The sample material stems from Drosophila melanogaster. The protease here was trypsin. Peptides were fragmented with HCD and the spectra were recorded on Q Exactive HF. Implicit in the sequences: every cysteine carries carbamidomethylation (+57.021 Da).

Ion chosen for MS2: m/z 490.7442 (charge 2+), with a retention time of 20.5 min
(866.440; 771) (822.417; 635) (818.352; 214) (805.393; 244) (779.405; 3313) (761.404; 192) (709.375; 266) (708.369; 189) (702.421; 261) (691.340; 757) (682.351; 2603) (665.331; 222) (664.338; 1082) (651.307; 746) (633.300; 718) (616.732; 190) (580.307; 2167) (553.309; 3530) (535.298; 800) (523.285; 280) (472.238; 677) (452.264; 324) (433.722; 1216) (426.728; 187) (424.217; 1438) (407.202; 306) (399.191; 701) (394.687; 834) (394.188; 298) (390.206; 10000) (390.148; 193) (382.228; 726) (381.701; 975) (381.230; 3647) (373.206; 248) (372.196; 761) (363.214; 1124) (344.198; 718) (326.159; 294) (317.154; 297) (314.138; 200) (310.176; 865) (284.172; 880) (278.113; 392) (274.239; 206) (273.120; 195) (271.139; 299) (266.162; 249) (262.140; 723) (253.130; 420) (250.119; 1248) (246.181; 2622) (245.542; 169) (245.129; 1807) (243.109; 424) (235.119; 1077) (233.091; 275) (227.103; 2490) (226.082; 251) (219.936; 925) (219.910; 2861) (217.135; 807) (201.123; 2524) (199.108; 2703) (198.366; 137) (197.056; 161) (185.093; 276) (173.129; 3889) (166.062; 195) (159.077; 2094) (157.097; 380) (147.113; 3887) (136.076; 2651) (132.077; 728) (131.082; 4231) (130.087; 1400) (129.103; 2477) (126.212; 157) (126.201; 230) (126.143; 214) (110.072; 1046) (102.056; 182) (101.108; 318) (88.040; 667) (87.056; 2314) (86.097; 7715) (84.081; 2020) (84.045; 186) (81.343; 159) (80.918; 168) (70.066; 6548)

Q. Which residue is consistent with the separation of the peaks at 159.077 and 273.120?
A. Observed difference: 114.043. Matching residue: asparagine (N). Residue mass: 114.043.

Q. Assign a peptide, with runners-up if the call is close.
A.
1. SANQGVNYK: firm

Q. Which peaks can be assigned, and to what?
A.
Q-17 immonium	84.045
K-17 immonium	84.081
N immonium	87.056
K immonium	101.108
y1-18	129.103
y1-17	130.087
a2	131.082
Y immonium	136.076
y1	147.113
b2	159.077
a3	245.129
int(GVN)	271.139
b3	273.120
y2	310.176
y3	424.217
y4	523.285
y5	580.307
y6-17	691.340
y6	708.369
y7-17	805.393
y7	822.417
Probably co-isolated: ISPETAPHK, charge 2, m/z 490.26; its peaks: b2 201.123, y2 284.172, y4 452.264, y5 553.309, y6 682.351, y7 779.405, y8 866.440